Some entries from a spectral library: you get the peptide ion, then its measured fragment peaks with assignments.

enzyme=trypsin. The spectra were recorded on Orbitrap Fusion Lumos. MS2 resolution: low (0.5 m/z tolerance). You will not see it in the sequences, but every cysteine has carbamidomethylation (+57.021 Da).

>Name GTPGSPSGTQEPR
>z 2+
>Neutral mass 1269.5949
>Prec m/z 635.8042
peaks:
mz=110.0 y=16
mz=113.1 y=37
mz=115.0 y=20
mz=126.1 y=12
mz=127.1 y=44
mz=129.2 y=12
mz=131.1 y=51 label=a2
mz=145.1 y=17
mz=147.1 y=12
mz=152.9 y=15
mz=155.1 y=260
mz=156.9 y=53
mz=159.2 y=14
mz=172.0 y=19
mz=175.2 y=21 label=y1
mz=183.0 y=12
mz=185.2 y=66
mz=196.2 y=10
mz=210.1 y=20
mz=212.1 y=21
mz=214.2 y=46
mz=222.1 y=14
mz=224.0 y=80
mz=238.0 y=28 label=b3-H2O
mz=242.1 y=330
mz=254.1 y=35 label=y2-H2O
mz=255.1 y=28
mz=272.1 y=420 label=y2
mz=295.3 y=19
mz=307.3 y=14
mz=320.9 y=26
mz=325.2 y=16
mz=343.0 y=32
mz=354.2 y=19
mz=355.1 y=31
mz=364.2 y=29
mz=382.3 y=87 label=b5-H2O
mz=400.3 y=25
mz=401.3 y=46 label=y3
mz=408.3 y=19
mz=427.2 y=59
mz=436.3 y=243 label=y8++
mz=453.9 y=17
mz=461.6 y=24
mz=470.8 y=130 label=y9-H2O++
mz=479.7 y=58 label=y9++
mz=490.2 y=15
mz=529.3 y=51 label=y4
mz=538.9 y=21
mz=540.1 y=16
mz=547.7 y=86 label=y11-H2O++
mz=548.3 y=18
mz=556.8 y=297 label=y11++
mz=599.9 y=27
mz=603.9 y=34
mz=606.2 y=18
mz=607.3 y=14
mz=626.8 y=45 label=precursor-H2O++
mz=630.3 y=90 label=y5
mz=677.3 y=14
mz=687.3 y=118 label=y6
mz=694.2 y=36
mz=706.4 y=11
mz=714.4 y=11
mz=757.1 y=14
mz=774.3 y=230 label=y7
mz=775.0 y=17
mz=775.8 y=17
mz=784.2 y=31
mz=809.4 y=43
mz=825.7 y=21
mz=835.5 y=26
mz=841.3 y=24
mz=853.5 y=42
mz=854.4 y=15
mz=871.4 y=1000 label=y8
mz=920.7 y=20
mz=958.4 y=72 label=y9
mz=960.1 y=14
mz=1015.6 y=13
Assignment confidence: near certain, 99%